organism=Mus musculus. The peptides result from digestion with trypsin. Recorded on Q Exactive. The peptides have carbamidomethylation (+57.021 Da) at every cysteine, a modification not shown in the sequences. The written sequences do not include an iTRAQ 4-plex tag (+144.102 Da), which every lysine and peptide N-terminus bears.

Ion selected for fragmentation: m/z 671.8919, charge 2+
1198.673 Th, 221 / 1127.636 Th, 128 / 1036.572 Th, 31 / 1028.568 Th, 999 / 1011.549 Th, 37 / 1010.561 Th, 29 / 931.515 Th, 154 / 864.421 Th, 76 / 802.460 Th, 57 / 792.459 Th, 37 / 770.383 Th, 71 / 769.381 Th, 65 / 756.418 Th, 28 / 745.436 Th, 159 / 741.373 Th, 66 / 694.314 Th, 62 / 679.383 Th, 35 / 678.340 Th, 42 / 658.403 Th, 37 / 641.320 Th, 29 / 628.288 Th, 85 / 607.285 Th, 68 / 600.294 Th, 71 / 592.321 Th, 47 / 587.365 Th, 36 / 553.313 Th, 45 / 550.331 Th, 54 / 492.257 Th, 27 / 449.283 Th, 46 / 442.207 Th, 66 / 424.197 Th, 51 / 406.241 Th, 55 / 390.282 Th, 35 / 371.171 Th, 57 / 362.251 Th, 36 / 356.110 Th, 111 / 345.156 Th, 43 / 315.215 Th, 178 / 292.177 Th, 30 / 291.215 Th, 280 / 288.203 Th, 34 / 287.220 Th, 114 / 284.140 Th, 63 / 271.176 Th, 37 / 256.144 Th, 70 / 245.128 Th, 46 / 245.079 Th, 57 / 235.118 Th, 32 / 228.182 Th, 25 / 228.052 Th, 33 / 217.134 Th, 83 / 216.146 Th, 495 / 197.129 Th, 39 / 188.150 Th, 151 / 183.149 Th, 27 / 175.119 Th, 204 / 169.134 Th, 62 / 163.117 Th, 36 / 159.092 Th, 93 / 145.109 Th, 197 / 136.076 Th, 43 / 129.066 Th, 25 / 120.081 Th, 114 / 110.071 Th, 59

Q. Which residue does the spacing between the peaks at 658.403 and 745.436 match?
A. The spacing of 87.033 matches serine (S), whose residue mass is 87.032.

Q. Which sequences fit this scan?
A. AVPWSAWIIR [very high]

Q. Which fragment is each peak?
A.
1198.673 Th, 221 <?> / 1127.636 Th, 128 <y9> / 1036.572 Th, 31 <?> / 1028.568 Th, 999 <y8> / 1011.549 Th, 37 <y8-17> / 1010.561 Th, 29 <y8-18> / 931.515 Th, 154 <y7> / 864.421 Th, 76 <?> / 802.460 Th, 57 <?> / 792.459 Th, 37 <?> / 770.383 Th, 71 <?> / 769.381 Th, 65 <?> / 756.418 Th, 28 <b6> / 745.436 Th, 159 <y6> / 741.373 Th, 66 <internal PWSAWI> / 694.314 Th, 62 <?> / 679.383 Th, 35 <?> / 678.340 Th, 42 <?> / 658.403 Th, 37 <y5> / 641.320 Th, 29 <?> / 628.288 Th, 85 <internal PWSAW> / 607.285 Th, 68 <?> / 600.294 Th, 71 <?> / 592.321 Th, 47 <?> / 587.365 Th, 36 <y4> / 553.313 Th, 45 <?> / 550.331 Th, 54 <?> / 492.257 Th, 27 <?> / 449.283 Th, 46 <?> / 442.207 Th, 66 <internal PWSA> / 424.197 Th, 51 <?> / 406.241 Th, 55 <?> / 390.282 Th, 35 <?> / 371.171 Th, 57 <internal PWS> / 362.251 Th, 36 <?> / 356.110 Th, 111 <?> / 345.156 Th, 43 <internal WSA> / 315.215 Th, 178 <b2> / 292.177 Th, 30 <?> / 291.215 Th, 280 <?> / 288.203 Th, 34 <y2> / 287.220 Th, 114 <a2> / 284.140 Th, 63 <internal PW> / 271.176 Th, 37 <y2-17> / 256.144 Th, 70 <internal PW-28> / 245.128 Th, 46 <?> / 245.079 Th, 57 <?> / 235.118 Th, 32 <?> / 228.182 Th, 25 <?> / 228.052 Th, 33 <?> / 217.134 Th, 83 <?> / 216.146 Th, 495 <b1> / 197.129 Th, 39 <internal VP> / 188.150 Th, 151 <a1> / 183.149 Th, 27 <?> / 175.119 Th, 204 <y1> / 169.134 Th, 62 <internal VP-28> / 163.117 Th, 36 <?> / 159.092 Th, 93 <immonium W> / 145.109 Th, 197 <intact tag> / 136.076 Th, 43 <?> / 129.066 Th, 25 <?> / 120.081 Th, 114 <?> / 110.071 Th, 59 <?>